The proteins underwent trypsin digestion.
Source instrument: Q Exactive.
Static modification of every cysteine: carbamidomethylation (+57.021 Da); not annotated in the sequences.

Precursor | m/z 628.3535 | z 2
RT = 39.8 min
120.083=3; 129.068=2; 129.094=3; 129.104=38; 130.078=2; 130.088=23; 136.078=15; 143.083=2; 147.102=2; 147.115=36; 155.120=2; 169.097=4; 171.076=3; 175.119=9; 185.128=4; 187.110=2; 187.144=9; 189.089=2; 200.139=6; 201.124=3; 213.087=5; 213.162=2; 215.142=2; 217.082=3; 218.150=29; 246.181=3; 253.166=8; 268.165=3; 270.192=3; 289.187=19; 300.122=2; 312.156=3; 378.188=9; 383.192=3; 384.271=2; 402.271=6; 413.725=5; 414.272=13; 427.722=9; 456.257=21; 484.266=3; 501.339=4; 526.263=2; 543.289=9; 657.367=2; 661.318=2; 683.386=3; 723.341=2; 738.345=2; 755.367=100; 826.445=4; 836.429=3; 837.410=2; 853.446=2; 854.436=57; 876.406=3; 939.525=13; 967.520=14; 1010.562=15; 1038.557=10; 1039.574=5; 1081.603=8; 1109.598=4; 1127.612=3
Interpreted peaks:
130.088	y1-NH3
147.115	y1
185.128	int LA
200.139	y2-H2O
201.124	y2-NH3
213.087	int PD
218.150	y2
253.166	b2-NH3
270.192	b2
289.187	y3
300.122	int DSP
312.156	int PDV
378.188	b7++
402.271	y4
427.722	b8++
456.257	b4
484.266	b9++
501.339	y5
526.263	b5-NH3
543.289	b5
738.345	b7-NH3
755.367	b7
826.445	a8
836.429	b8-H2O
837.410	b8-NH3
854.436	b8
939.525	a9
967.520	b9
1010.562	a10
1038.557	b10
1081.603	a11
1109.598	b11
Match: LRADSPDVLAAK [0.99]
Mods: none
Formula: C54H94N16O18
Precursor mass error: -0.6 ppm
Intensity explained: 74%
Backbone bonds with an ion: 8 of 11
Observed mass: 1254.692 Da
Residues whose order the peaks leave open: L1-R2, A3-D4, P6-D7